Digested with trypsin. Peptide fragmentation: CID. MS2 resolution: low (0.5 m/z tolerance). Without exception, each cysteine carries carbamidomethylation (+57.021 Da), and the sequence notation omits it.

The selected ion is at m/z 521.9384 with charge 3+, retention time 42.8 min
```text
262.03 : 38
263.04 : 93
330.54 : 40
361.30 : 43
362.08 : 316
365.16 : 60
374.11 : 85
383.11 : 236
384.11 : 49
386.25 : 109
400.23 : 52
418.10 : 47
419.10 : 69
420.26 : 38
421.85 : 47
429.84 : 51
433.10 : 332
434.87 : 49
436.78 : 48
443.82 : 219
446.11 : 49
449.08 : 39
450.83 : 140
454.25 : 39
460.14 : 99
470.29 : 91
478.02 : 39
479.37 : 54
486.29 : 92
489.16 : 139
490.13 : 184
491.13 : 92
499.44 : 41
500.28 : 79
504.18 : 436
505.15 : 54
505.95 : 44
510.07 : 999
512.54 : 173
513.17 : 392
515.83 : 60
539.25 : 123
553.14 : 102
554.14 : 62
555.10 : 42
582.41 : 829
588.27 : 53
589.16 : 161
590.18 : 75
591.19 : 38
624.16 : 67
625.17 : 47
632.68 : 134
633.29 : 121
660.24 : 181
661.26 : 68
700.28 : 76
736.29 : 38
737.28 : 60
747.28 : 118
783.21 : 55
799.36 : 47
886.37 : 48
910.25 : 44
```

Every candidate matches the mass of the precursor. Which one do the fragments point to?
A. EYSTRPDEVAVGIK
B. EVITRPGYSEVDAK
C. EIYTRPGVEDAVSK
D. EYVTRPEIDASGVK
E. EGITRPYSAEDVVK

The answer is E, EGITRPYSAEDVVK. The b and y ion matches total 3 for A, 1 for B, 4 for C, 3 for D and 11 for E.

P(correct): 0.99
Ions assigned: {"y4": 460.14, "y5": 589.16, "y6": 660.24, "y7": 747.28, "y7 2+": 374.11, "y8": 910.25, "y9 2+": 504.18, "y10 2+": 582.41, "y11 2+": 632.68, "b10 2+": 553.14, "b4-H2O": 383.11, "b5-H2O": 539.25, "b8-H2O 2+": 443.82, "b4-H2O isotope": 384.11, "y5 isotope": 590.18, "y6 isotope": 661.26}